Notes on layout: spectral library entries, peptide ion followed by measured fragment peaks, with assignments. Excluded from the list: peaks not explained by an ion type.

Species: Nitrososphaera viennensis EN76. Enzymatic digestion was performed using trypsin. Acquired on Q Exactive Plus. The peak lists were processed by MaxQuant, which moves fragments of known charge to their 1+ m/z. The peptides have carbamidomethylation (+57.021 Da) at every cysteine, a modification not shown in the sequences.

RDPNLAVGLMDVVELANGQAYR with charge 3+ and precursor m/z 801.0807
171.113;5 (int(AV))
171.149;9 (int(VV-CO))
175.119;19 (y1)
187.107;3 (int(DV-CO))
199.144;10 (int(VV))
200.103;5 (int(QA))
201.123;2 (int(VE-CO))
215.103;4 (int(DV))
229.118;10 (int(VE))
247.074;12 (int(MD))
272.135;6 (b2)
299.172;3 (int(NLA))
338.181;14 (y2)
346.143;4 (int(MDV))
360.159;5 (int(LMD))
383.714;5 (b7++)
409.219;15 (y3)
417.179;20 (int(GLMD))
483.232;3 (b4)
537.277;6 (y4)
568.320;3 (a5)
594.299;34 (y5)
596.315;15 (b5)
667.353;46 (b6)
690.869;3 (b13++)
691.319;6 (y6-NH3)
708.341;71 (y6)
738.426;7 (a7)
762.353;7 (y7-NH3)
766.421;53 (b7)
779.380;97 (y7)
823.441;53 (b8)
875.437;3 (y8-NH3)
892.463;53 (y8)
908.528;4 (a9)
936.526;57 (b9)
1003.499;3 (y9-H2O)
1004.483;12 (y9-NH3)
1021.507;80 (y9)
1067.563;13 (b10)
1103.550;4 (y10-NH3)
1120.575;62 (y10)
1182.593;100 (b11)
1219.638;6 (y11)
1281.664;34 (b12)
1334.671;14 (y12)
1380.735;10 (b13)
1509.774;17 (b14)
Reliability: confident, 99%

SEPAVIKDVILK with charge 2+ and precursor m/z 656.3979
129.102;15 (y1-H2O)
130.086;7 (y1-NH3)
141.102;11 (int(PA-CO))
147.113;25 (y1)
169.097;28 (int(PA))
189.087;38 (a2)
217.082;23 (b2)
242.186;2 (y2-H2O)
260.197;13 (y2)
268.165;16 (int(PAV))
381.249;7 (int(PAVI))
385.173;2 (b4)
456.283;1 (int(VIKD))
464.318;3 (y8++)
472.348;2 (y4)
484.238;7 (b5)
569.365;3 (y5-H2O)
587.374;3 (y5)
715.468;11 (y6)
828.557;24 (y7)
927.619;11 (y8)
998.654;7 (y9)
1095.715;100 (y10)
1311.787;12 (precursor)
Reliability: confident, 99%